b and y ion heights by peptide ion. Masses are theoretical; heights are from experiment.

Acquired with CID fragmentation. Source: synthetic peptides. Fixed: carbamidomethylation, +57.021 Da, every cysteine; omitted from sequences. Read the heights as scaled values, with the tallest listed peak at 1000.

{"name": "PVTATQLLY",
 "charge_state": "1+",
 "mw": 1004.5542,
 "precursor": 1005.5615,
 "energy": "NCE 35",
 "peakList": [[369.2133, 20, "b4"], [408.2493, 10, "y3"], [470.2609, 50, "b5"], [536.3079, 10, "y4"], [598.3195, 170, "b6"], [637.3555, 10, "y5"], [708.3926, 20, "y6"], [711.4036, 500, "b7"], [809.4404, 40, "y7"], [824.4876, 1000, "b8"]]}

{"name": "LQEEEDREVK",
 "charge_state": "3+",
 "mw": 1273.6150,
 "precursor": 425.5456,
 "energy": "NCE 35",
 "peakList": [[242.1499, 160, "b2"], [246.1812, 140, "y2"], [266.1661, 30, "y4++"], [323.6796, 120, "y5++"], [371.1925, 20, "b3"], [388.2009, 30, "y6++"], [452.7222, 60, "y7++"], [515.2278, 110, "b8++"], [517.2435, 1000, "y8++"], [531.3250, 10, "y4"], [564.7620, 10, "b9++"], [581.2728, 300, "y9++"], [629.2777, 20, "b5"]]}

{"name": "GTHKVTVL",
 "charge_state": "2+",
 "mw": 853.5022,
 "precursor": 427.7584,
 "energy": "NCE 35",
 "peakList": [[132.1019, 70, "y1"], [159.0764, 20, "b2"], [231.1703, 90, "y2"], [296.1353, 70, "b3"], [312.6768, 30, "b6++"], [332.2180, 30, "y3"], [348.7238, 1000, "y6++"], [362.2110, 980, "b7++"], [399.2476, 40, "y7++"], [523.2987, 110, "b5"], [559.3813, 150, "y5"], [624.3464, 110, "b6"], [696.4403, 110, "y6"], [723.4148, 200, "b7"]]}

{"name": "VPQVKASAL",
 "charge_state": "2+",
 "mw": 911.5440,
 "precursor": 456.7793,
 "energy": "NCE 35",
 "peakList": [[197.1284, 30, "b2"], [325.1870, 20, "b3"], [358.7187, 40, "y7++"], [407.2451, 1000, "y8++"], [424.2554, 30, "b4"], [489.3031, 30, "y5"], [588.3715, 50, "y6"], [716.4301, 100, "y7"], [781.4567, 20, "b8"], [813.4828, 20, "y8"]]}